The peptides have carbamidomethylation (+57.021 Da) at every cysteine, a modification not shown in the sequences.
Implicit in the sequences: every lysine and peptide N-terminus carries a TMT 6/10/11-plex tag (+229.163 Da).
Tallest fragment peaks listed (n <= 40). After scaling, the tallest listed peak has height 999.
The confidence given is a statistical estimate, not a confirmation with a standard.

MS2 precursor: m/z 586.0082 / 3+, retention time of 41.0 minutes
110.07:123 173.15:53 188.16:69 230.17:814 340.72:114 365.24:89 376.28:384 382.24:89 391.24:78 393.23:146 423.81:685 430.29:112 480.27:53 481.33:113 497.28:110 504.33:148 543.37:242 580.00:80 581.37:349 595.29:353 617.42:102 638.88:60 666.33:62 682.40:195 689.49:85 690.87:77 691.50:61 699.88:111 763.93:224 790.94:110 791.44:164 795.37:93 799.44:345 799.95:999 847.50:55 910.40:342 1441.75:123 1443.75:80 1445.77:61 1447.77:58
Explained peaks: {"intact tag": 230.17, "y3²⁺": 423.81, "y1": 376.28, "b3": 595.29, "y6²⁺": 581.37, "b6": 910.40, "y8²⁺": 682.40, "b1": 393.23, "y4²⁺": 481.33, "b5": 795.37, "a1": 365.24, "parent-H2O³⁺": 580.00, "b8²⁺": 690.87, "b4": 666.33, "y7²⁺": 638.88, "b2": 480.27}
Potential peptides: {"YSDAEDLKK": "99%"}
Chemical formula: C70[13C]12H133N14[15N]3O24; Mass error: +0.3 ppm; Matched intensity: 51%; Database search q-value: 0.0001; Measured neutral mass: 1755.003 Da; Order not shown by the fragments: L7-K8

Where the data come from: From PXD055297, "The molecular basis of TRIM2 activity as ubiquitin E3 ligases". Species in the dataset: Homo sapiens and Mus musculus. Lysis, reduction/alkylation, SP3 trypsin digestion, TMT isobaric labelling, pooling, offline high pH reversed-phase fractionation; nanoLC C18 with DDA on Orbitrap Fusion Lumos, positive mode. The proteins were cleaved with trypsin. Fragmentation | HCD.